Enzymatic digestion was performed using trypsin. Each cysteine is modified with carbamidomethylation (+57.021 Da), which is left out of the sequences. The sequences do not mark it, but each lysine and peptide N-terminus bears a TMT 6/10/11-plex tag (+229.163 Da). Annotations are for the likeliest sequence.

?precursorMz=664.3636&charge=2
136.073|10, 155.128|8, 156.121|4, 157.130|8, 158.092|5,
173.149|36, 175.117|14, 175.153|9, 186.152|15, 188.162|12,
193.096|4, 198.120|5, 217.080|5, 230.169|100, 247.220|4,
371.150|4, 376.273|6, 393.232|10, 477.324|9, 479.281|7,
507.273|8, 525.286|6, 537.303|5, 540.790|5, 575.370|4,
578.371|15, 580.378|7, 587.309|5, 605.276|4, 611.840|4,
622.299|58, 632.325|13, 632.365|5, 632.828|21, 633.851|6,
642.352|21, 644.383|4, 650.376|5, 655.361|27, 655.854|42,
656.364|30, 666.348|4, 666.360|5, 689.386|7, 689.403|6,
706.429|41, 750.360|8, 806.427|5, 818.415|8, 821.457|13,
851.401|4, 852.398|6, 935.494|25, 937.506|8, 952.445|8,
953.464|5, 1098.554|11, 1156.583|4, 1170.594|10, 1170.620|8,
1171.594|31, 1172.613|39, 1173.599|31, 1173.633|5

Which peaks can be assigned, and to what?
  376.273 y(1) +K
  477.324 y(2) +T
  578.371 y(3) +T
  706.429 y(4) +Q
  821.457 y(5) +D
  935.494 y(6) +N
  393.232 b(1) +Y
  507.273 b(2) +N
  622.299 b(3) +D
  750.360 b(4) +Q
  851.401 b(5) +T
  952.445 b(6) +T
  689.403 y(4)-NH3
  605.276 b(3)-NH3
  479.281 a(2)
  655.361 precursor-H2O 2+
  655.854 precursor-NH3 2+
  136.073 immonium Y
  230.169 cleaved tag

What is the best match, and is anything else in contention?
* YNDQTTK, confident, 99%

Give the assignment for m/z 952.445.
The identity of the m/z 952.445 peak is b(6): the first 6 residues (YNDQTT), charge 1+.

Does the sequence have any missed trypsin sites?
Missed sites: 0.

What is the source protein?
Uncharacterized protein (HaLaN_19287, A0A699ZIU8, Haematococcus lacustris), residues 143 to 149.